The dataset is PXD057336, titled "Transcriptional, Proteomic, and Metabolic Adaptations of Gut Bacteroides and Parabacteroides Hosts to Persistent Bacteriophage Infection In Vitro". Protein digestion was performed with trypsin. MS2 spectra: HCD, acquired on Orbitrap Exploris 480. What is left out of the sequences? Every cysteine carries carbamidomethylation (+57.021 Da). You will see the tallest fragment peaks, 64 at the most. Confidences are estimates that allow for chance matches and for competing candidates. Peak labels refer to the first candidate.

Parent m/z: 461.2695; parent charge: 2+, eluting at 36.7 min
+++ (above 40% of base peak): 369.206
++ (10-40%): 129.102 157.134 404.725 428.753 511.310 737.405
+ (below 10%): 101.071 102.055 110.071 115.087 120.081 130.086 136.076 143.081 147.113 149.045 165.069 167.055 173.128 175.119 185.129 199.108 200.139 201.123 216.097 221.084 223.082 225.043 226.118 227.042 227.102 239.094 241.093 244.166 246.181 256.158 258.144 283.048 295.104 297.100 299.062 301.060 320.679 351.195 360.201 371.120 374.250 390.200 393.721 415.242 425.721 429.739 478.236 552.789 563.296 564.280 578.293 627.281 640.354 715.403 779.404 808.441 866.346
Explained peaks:
| m/z | ion |
|---|---|
| 102.055 | imm E |
| 110.071 | imm H |
| 157.134 | a_2+ |
| 175.119 | y_1+ |
| 185.129 | b_2+ |
| 199.108 | PE-CO internal |
| 200.139 | AK internal |
| 227.102 | PE internal |
| 256.158 | y_4++ |
| 320.679 | y_5++ |
| 360.201 | y_6-H2O++ |
| 369.206 | y_6++ |
| 374.250 | y_3+ |
| 404.725 | y_7++ |
| 511.310 | y_4+ |
| 563.296 | PEHAK internal |
| 640.354 | y_5+ |
| 737.405 | y_6+ |
| 808.441 | y_7+ |
Possible identities: {"LAPEHAKR": 0.99}
Elemental formula: C40H68N14O11
Calculated monoisotopic mass: 920.5192 Da
Precursor mass error: +5.7 ppm
Share of listed intensity explained: 59%
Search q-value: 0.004
Neutral mass: 920.524 Da
Order not fixed by the main ion series: A6-K7